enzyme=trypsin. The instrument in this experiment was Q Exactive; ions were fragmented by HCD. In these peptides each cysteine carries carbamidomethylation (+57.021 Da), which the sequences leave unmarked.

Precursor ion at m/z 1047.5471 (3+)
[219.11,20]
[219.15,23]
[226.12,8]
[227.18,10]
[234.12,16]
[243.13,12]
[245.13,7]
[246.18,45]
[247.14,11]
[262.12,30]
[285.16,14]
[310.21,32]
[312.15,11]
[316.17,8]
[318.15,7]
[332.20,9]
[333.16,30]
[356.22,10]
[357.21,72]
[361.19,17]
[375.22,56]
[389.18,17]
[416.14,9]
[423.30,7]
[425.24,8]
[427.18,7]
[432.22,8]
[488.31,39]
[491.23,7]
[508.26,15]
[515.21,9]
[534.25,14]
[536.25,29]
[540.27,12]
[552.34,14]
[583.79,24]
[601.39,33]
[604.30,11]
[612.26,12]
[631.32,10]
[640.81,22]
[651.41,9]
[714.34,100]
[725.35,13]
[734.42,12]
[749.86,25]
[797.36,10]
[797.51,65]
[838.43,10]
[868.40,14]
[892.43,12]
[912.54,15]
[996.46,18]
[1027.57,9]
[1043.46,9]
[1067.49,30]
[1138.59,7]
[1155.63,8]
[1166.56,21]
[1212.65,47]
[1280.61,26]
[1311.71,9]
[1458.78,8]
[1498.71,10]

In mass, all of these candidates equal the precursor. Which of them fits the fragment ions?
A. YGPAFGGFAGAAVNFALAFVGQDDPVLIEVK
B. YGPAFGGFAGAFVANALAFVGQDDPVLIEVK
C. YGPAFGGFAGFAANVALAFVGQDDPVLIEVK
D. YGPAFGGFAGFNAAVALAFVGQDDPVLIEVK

Choose A, YGPAFGGFAGAAVNFALAFVGQDDPVLIEVK. Looking at matched b and y ions, we get 21 for A, 18 for B, 17 for C and 17 for D.

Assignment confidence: 0.99
Interpreted peaks: 219.11 [int AF] | 219.15 [int FV-CO] | 226.12 [int GPA] | 227.18 [int LI] | 234.12 [int NF-CO] | 243.13 [int IE] | 246.18 [y(2)] | 247.14 [int FV] | 262.12 [int NF] | 285.16 [int AVN] | 310.21 [int PVL] | 312.15 [int DPV] | 316.17 [int PAF] | 318.15 [b(3)] | 332.20 [int FAL] | 333.16 [int NFA] | 356.22 [int LIE] | 357.21 [y(3)-H2O] | 361.19 [a(4)] | 375.22 [y(3)] | 389.18 [b(4)] | 416.14 [int GQDD] | 423.30 [int PVLI] | 425.24 [int DPVL] | 427.18 [int DDPV] | 432.22 [int AVNF] | 488.31 [y(4)] | 508.26 [a(5)] | 536.25 [b(5)] | 552.34 [int PVLIE] | 601.39 [y(5)] | 651.41 [int PVLIEV] | 797.36 [b(8)] | 797.51 [y(7)] | 868.40 [b(9)] | 912.54 [y(8)] | 996.46 [b(11)] | 1027.57 [y(9)] | 1067.49 [b(12)] | 1138.59 [y(10)-NH3] | 1155.63 [y(10)] | 1166.56 [b(13)] | 1212.65 [y(11)] | 1280.61 [b(14)] | 1311.71 [y(12)] | 1458.78 [y(13)] | 1498.71 [b(16)]